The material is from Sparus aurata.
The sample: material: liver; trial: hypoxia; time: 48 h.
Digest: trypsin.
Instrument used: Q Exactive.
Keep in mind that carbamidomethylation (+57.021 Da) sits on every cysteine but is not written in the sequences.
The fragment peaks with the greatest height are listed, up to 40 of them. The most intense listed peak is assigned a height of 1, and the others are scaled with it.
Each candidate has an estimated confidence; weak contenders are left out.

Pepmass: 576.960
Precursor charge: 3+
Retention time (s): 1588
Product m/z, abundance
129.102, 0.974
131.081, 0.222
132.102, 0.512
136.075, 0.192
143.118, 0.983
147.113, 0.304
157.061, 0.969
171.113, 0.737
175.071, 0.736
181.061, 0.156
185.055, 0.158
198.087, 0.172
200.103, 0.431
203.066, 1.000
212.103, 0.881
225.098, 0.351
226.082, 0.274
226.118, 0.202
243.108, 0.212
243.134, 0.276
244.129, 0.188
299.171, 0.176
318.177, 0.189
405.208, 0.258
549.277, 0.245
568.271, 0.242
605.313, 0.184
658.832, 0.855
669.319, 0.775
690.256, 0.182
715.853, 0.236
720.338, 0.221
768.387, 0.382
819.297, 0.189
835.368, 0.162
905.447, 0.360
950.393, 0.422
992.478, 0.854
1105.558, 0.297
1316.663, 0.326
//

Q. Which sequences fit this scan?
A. {"VAQNPNISHVTYSGNK": 0.99}

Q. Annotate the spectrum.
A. 129.102 [y1-H2O]; 131.081 [y2^2+]; 136.075 [immonium Y]; 143.118 [a2]; 147.113 [y1]; 171.113 [b2]; 200.103 [internal-AQ]; 212.103 [internal-NP]; 225.098 [internal-SH]; 243.108 [internal-QN]; 244.129 [y2-NH3]; 299.171 [b3]; 318.177 [y3]; 405.208 [y4]; 549.277 [internal-PNISH]; 568.271 [y5]; 658.832 [y12^2+]; 669.319 [y6]; 715.853 [y13^2+]; 768.387 [y7]; 905.447 [y8]; 992.478 [y9]; 1105.558 [y10]; 1316.663 [y12]

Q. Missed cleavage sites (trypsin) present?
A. None were missed.